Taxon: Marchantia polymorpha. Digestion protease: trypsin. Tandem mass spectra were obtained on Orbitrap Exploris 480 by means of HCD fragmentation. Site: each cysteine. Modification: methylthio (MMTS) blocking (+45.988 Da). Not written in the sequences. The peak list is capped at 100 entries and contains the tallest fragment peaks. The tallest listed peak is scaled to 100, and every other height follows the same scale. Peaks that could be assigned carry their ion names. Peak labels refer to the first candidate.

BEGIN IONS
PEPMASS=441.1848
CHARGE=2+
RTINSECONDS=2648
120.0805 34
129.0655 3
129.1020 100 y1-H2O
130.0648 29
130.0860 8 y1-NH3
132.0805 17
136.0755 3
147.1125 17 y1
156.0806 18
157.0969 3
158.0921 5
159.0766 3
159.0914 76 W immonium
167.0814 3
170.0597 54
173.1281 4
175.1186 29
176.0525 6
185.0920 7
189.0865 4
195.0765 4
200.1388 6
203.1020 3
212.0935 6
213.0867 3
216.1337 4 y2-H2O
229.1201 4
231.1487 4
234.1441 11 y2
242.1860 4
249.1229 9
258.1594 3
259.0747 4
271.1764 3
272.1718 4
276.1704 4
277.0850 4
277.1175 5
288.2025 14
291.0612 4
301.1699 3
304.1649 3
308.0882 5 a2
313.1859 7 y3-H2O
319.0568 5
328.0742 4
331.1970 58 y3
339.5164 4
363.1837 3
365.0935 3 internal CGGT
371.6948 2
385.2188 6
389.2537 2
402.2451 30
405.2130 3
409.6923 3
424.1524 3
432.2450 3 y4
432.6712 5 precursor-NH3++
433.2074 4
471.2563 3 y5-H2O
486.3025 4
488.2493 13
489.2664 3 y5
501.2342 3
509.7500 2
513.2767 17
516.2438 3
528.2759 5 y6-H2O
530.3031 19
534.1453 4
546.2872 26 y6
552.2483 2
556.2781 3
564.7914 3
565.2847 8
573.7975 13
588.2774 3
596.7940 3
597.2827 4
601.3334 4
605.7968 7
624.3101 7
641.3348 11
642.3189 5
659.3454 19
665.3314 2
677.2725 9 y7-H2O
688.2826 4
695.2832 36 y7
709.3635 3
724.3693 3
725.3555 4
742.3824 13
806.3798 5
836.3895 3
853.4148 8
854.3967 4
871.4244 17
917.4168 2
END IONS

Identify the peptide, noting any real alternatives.
* WCGGTPSK 99%

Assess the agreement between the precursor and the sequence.
Compared with the calculated m/z (441.1858), the error amounts to -2.4 ppm.